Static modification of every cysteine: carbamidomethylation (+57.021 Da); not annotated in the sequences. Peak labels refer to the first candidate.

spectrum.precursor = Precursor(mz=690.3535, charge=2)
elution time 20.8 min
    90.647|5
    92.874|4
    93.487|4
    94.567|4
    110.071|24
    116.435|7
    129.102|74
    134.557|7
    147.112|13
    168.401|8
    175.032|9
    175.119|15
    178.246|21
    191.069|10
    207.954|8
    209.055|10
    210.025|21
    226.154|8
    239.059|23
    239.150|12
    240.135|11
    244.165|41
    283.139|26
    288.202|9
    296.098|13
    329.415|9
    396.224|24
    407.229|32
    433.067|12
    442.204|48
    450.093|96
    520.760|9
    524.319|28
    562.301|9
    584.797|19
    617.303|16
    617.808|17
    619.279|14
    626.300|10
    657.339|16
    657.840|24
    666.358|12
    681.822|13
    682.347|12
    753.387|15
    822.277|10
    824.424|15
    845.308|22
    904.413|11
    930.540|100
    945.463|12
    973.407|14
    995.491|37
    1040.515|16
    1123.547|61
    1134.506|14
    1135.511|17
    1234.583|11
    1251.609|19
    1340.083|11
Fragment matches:
175.119 → y_1+
288.202 → y_2+
666.358 → y_5+
753.387 → y_6+
824.424 → y_7+
995.491 → y_9+
1123.547 → y_10+
1251.609 → y_11+
626.300 → y_11++
562.301 → y_4-NH3+
1234.583 → y_11-NH3+
617.303 → y_11-H2O++
239.150 → b_2-H2O+
240.135 → b_2-NH3+
617.808 → y_11-H2O++ M+1
Candidate sequences:
1. KQQGNASSQYLR [99%]
PTMs: none | Chemical formula: C57H94N20O20 | Precursor mass error: -2.1 ppm | Matched intensity: 23% | Backbone bonds with an ion: 8 of 11 | Observed mass: 1378.692 Da | Order not shown by the fragments: G4-N5, S8-Y10

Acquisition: The origin of the sample is Prevotella intermedia ATCC 25611 = DSM 20706. Conditions of this sample: strain: ATCC 25611. The enzyme used for digestion was trypsin. The peptides were measured on Orbitrap Fusion Lumos.